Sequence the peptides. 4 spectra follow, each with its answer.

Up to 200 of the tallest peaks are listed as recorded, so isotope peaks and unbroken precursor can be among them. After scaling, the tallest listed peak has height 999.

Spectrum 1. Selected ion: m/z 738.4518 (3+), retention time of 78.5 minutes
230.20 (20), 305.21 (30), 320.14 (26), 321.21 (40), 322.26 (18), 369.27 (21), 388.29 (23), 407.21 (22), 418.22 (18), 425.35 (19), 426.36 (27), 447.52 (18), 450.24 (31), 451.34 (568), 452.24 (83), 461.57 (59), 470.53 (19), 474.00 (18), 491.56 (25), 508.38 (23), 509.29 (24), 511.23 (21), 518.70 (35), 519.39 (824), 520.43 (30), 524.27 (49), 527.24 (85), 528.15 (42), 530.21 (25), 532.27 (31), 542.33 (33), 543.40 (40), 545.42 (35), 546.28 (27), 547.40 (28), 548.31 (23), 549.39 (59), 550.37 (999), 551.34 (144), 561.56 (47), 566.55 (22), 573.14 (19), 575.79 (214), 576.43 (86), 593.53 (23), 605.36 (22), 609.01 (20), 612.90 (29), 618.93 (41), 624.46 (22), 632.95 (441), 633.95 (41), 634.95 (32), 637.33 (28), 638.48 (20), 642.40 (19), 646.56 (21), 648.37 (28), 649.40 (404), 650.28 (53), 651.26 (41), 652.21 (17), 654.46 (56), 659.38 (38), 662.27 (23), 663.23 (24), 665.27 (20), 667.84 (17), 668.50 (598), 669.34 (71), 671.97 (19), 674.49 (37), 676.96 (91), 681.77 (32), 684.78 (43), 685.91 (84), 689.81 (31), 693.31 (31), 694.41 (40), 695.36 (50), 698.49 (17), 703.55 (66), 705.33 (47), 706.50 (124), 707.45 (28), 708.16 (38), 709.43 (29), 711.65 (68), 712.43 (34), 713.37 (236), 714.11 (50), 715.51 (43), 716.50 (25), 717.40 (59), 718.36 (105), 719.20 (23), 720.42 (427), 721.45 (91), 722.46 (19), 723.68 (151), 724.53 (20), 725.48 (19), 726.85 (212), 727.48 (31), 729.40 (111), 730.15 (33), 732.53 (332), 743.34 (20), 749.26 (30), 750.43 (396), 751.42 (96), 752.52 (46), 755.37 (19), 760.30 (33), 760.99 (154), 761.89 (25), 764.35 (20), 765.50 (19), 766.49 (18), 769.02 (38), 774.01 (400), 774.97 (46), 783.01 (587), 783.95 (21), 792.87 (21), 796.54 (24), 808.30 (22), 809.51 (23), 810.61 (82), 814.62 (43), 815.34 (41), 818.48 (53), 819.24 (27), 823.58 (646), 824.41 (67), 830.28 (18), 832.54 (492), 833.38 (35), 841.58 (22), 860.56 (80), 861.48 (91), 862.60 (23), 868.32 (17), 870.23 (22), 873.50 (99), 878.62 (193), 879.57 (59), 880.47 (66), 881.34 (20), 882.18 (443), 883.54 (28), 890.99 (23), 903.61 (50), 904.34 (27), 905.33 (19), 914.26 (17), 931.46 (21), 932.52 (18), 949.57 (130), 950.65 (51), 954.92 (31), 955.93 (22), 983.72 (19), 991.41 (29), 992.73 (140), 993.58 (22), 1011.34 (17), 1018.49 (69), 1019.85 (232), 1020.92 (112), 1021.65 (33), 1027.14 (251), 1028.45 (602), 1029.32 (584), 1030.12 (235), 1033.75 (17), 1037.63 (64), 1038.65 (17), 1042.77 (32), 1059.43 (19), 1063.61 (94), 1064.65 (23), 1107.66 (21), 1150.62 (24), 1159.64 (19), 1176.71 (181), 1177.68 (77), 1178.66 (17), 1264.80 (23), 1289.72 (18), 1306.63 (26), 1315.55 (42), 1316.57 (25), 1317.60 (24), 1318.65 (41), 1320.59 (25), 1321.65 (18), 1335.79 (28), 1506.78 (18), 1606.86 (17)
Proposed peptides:
* [+304.2071]-K[+304.2071]NADLNAQTVVK[+304.2071] | secure
Molecular formula: C79[13C]21H172N20[15N]6O28; Organism: Homo sapiens
Matched peaks: y1 at 451.34; y2 at 550.37; y3 at 649.40; y4 at 750.43; y5 at 878.62; y6 at 949.57; y7 at 1063.61; y8 at 1176.71; b4 at 1037.63; b4^2 at 519.39; b5 at 1150.62; b5^2 at 575.79; b6 at 1264.80; b6^2 at 632.95; b7 at 1335.79; b7^2 at 668.50; b9^2 at 783.01; b10^2 at 832.54; b11^2 at 882.18; y5-H2O at 860.56; y5-NH3 at 861.48; b8-H2O^2 at 723.68; b9-H2O^2 at 774.01; a2 at 823.58; b11-NH3^2 or b11-H2O^2 at 873.50; y1 M+1 at 452.24; y2 M+1 at 551.34; y3 M+1 at 650.28; y4 M+1 at 751.42; y5-NH3 M+1 at 862.60; y5 M+1 at 879.57; y6 M+1 at 950.65; b4 M+1 at 1038.65; y7 M+1 at 1064.65; y8 M+1 at 1177.68

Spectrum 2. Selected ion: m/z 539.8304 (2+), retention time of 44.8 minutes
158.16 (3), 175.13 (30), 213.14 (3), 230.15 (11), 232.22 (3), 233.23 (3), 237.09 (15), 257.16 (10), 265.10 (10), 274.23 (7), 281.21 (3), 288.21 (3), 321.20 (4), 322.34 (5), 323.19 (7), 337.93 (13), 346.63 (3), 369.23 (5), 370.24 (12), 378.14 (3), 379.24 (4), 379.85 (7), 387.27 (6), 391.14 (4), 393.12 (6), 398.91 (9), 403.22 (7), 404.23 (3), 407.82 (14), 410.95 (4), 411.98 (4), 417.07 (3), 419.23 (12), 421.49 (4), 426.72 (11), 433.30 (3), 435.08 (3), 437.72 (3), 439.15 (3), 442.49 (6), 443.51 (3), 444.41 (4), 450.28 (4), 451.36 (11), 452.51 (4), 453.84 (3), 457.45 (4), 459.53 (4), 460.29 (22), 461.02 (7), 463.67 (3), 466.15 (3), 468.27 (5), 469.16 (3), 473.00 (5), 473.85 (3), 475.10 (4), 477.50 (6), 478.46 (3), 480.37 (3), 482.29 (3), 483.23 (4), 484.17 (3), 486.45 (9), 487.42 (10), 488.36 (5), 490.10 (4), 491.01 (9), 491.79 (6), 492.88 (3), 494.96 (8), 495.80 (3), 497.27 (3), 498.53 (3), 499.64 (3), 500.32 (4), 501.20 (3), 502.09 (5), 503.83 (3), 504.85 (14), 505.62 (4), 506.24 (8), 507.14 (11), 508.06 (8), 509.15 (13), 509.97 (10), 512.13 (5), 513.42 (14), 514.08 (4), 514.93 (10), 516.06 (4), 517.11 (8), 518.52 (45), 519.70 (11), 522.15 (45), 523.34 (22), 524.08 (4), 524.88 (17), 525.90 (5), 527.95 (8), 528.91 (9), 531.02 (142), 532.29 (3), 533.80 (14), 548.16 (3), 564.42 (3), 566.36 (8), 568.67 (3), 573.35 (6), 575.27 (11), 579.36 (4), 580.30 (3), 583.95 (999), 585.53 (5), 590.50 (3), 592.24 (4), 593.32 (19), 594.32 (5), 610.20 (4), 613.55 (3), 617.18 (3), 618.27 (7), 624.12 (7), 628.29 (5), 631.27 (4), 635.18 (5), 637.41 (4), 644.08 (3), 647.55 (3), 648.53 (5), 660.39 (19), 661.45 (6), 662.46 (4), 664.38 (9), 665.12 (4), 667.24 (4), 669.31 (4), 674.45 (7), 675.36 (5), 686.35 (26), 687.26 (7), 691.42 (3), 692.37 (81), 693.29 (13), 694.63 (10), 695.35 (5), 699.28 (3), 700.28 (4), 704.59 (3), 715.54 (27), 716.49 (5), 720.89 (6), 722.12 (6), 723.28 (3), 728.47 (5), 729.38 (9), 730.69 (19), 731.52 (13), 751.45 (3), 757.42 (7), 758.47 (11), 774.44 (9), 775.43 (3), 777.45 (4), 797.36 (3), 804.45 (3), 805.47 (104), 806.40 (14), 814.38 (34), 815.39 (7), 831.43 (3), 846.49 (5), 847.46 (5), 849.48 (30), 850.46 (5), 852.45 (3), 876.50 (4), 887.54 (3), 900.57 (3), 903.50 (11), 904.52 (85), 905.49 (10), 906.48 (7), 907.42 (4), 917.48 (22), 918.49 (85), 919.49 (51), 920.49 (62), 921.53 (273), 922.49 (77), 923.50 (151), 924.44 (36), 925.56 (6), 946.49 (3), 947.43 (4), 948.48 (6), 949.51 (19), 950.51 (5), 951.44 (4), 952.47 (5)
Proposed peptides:
* [+304.2071]-NSSVIVR | probable
Molecular formula: C40[13C]7H84N12[15N]2O14
Matched peaks: y1 at 175.13; b4 at 692.37; b5 at 805.47; b6 at 904.52; prec-H2O^2 at 531.02; b4 M+1 at 693.29; b5 M+1 at 806.40; b6 M+1 at 905.49

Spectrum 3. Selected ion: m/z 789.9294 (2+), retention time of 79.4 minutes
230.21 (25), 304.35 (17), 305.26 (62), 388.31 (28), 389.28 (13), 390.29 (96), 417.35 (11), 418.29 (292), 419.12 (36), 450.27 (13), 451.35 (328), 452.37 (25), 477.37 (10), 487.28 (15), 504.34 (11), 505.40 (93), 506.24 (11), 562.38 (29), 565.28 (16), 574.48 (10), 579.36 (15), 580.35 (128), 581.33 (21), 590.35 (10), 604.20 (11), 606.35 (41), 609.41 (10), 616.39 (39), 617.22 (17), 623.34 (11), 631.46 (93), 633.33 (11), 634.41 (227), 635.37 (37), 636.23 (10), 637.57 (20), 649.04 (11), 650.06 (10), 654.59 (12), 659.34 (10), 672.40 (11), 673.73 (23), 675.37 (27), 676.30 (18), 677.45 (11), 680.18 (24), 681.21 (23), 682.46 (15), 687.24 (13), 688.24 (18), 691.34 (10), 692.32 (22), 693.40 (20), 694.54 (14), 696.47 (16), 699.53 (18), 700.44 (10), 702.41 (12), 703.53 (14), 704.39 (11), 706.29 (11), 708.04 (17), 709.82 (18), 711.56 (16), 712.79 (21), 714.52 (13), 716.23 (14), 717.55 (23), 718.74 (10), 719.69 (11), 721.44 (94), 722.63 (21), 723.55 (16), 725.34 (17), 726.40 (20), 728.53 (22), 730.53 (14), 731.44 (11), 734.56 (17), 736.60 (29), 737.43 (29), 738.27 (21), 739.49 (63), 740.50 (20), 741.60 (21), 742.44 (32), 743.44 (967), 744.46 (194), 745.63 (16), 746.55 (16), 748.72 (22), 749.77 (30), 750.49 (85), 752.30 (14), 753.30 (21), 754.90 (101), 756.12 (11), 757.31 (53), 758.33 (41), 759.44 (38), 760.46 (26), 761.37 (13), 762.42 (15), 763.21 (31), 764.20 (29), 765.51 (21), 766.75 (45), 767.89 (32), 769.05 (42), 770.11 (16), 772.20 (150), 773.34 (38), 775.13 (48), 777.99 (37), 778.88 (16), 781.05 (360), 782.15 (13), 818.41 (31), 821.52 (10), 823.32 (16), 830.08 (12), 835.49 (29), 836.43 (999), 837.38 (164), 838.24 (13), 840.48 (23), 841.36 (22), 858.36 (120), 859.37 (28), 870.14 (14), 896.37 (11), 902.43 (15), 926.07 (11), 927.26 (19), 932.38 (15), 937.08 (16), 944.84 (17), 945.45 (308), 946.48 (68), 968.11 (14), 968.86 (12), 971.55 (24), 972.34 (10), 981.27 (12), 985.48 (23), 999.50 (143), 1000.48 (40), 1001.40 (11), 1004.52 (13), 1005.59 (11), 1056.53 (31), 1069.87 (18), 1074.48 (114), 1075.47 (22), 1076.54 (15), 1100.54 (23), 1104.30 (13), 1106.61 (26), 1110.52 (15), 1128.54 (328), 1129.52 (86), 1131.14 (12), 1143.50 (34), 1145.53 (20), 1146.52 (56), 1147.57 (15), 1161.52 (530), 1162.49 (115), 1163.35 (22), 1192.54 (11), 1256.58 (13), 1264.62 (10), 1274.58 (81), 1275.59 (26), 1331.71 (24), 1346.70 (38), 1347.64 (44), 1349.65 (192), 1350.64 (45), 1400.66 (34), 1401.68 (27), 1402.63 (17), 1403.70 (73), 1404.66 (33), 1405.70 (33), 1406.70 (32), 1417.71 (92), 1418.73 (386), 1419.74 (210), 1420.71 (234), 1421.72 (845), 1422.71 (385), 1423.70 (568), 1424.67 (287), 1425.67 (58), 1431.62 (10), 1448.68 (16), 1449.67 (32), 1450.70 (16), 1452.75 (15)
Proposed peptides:
* [+304.2071]-LSESDYEK[+304.2071] | secure
Molecular formula: C57[13C]14H113N11[15N]4O24; Organism: Homo sapiens
Matched peaks: y1 at 451.35; y2 at 580.35; y3 at 743.44; y4 at 858.36; y5 at 945.45; y6 at 1074.48; y7 at 1161.52; b1 at 418.29; b2 at 505.40; b3 at 634.41; b4 at 721.44; b5 at 836.43; b6 at 999.50; b7 at 1128.54; y2-H2O at 562.38; y3-NH3 at 726.40; y4-H2O at 840.48; y6-H2O at 1056.53; y7-H2O at 1143.50; b3-H2O at 616.39; b5-H2O at 818.41; a1 at 390.29; a3 at 606.35; a7 at 1100.54; prec-H2O^2 at 781.05; b1 M+1 at 419.12; y1 M+1 at 452.37; b2 M+1 at 506.24; b3-H2O M+1 at 617.22; b3 M+1 at 635.37; b4 M+1 at 722.63; y3 M+1 at 744.46; b5 M+1 at 837.38; y4 M+1 at 859.37; y5 M+1 at 946.48; b6 M+1 at 1000.48; y6 M+1 at 1075.47; b7 M+1 at 1129.52; y7 M+1 at 1162.49

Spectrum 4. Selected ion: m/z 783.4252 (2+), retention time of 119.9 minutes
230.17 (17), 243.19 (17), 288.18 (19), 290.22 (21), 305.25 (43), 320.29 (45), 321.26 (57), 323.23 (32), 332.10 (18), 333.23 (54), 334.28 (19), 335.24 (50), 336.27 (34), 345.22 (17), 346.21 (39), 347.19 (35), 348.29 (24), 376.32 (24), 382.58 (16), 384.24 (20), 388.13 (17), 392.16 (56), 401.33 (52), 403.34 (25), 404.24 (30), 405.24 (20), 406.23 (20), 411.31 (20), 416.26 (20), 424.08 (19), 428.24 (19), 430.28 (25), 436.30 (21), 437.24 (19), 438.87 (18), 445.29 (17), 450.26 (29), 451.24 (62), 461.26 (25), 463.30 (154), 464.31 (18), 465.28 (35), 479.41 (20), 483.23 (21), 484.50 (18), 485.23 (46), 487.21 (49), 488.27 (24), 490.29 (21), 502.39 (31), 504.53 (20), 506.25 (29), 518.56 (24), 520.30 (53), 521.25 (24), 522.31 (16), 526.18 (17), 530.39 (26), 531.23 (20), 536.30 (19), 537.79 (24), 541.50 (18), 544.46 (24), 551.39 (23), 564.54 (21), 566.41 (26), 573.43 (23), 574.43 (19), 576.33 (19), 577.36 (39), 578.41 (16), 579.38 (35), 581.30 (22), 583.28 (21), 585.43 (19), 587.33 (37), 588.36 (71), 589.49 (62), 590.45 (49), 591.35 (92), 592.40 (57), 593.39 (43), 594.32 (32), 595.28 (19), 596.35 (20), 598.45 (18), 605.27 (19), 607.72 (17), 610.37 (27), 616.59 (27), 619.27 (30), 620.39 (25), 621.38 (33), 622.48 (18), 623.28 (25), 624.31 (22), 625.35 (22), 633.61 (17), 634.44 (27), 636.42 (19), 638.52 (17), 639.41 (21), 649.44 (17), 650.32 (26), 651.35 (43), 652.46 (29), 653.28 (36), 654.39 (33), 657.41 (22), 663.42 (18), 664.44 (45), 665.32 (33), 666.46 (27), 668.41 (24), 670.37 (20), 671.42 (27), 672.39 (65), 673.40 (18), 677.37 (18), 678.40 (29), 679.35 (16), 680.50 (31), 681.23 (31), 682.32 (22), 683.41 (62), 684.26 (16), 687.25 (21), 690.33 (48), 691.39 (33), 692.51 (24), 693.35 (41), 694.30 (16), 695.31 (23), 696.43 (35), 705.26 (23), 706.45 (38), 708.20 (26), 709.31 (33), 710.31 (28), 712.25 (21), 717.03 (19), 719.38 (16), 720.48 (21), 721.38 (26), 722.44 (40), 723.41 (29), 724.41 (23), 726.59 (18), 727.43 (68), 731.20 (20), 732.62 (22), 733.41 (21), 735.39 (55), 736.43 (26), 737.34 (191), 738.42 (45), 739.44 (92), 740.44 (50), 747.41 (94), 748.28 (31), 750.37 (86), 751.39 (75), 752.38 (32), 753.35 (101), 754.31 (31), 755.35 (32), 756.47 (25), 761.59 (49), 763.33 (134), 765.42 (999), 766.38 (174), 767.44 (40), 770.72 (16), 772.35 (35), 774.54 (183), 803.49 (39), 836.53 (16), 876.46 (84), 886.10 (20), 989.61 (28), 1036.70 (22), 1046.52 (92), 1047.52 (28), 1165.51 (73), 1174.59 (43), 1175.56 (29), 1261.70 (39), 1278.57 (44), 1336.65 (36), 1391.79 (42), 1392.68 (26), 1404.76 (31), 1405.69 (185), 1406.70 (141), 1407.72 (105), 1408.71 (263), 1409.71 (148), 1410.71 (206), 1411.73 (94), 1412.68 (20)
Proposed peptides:
* [+304.2071]-SQGWLC[+57.0215]ELLR | probable
Molecular formula: C63[13C]7H113N17[15N]2O19S
Matched peaks: y3 at 401.33; y4 at 530.39; y5 at 690.33; y6 at 803.49; y8 at 1046.52; y9 at 1174.59; b1 at 392.16; b2 at 520.30; b3 at 577.36; b4 at 763.33; b5 at 876.46; b7 at 1165.51; b8 at 1278.57; b9 at 1391.79; a4 at 735.39; prec-H2O^2 at 774.54; b2 M+1 at 521.25; b3 M+1 at 578.41; y8 M+1 at 1047.52; y9 M+1 at 1175.56; b9 M+1 at 1392.68

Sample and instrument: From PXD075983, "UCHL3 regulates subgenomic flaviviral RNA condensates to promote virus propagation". Taxon: Homo sapiens. The study asks which host proteins associate with Zika virus subgenomic flaviviral RNA (sfRNA) during infection. HEK293 cells expressing a BoxB-tagged sfRNA or a control RNA motif together with the BASU biotin ligase were infected with Zika virus or mock-infected, and biotinylated proteins were captured on streptavidin and quantified by isobaric-labelled LC-MS/MS. Biotin-labelled proteins captured on streptavidin magnetic beads, eluted by boiling, digested, TMT labelled, peptides fractionated; LC-MS/MS on Q Exactive Orbitrap. Experimental condition: strain: HEK293; material: streptavidin pulldown of cell lysate; extract: biotinylated proteins (BASU proximity labelling, streptavidin enrichment); mixed conditions: ZIKV sfRNA-BoxB or control RNA motif, Zika virus or mock infection. Protease: trypsin. Data were collected with CID fragmentation on Q Exactive HF. Fragment m/z values are accurate only to about 0.5.